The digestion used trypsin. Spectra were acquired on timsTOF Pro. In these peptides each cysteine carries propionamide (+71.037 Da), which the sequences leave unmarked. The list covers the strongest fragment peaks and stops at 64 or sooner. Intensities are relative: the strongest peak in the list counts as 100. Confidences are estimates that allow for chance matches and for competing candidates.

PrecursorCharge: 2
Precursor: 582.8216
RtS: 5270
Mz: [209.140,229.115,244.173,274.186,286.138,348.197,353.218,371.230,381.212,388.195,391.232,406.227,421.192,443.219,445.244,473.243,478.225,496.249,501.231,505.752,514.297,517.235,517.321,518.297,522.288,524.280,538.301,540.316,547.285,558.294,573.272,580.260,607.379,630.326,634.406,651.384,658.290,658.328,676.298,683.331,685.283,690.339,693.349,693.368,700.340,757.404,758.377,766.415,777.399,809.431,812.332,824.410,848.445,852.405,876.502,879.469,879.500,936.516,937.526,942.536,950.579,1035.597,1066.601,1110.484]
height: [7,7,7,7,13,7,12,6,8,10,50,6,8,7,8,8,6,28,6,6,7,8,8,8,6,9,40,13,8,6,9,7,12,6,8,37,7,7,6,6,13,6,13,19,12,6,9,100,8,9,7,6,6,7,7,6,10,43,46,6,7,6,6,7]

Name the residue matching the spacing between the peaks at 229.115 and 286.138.
The gap equals 57.023 and corresponds to glycine (G), which has a residue mass of 57.021.

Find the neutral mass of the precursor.
It is 1163.629 Da, since (m/z − 1.00728) × 2 gives that value.

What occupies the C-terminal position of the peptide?
K, that is, lysine.

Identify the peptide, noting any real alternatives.
EVGLDLFFPK
Conf.: 0.99
Could also be: nothing close

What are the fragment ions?
391.232 [y3]; 538.301 [y4]; 651.384 [y5]; 766.415 [y6]; 879.500 [y7]; 936.516 [y8]; 1035.597 [y9]; 518.297 [y9(2+)]; 229.115 [b2]; 286.138 [b3]; 381.212 [b4-H2O]; 937.526 [y8 isotope]

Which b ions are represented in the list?
b2 and b3.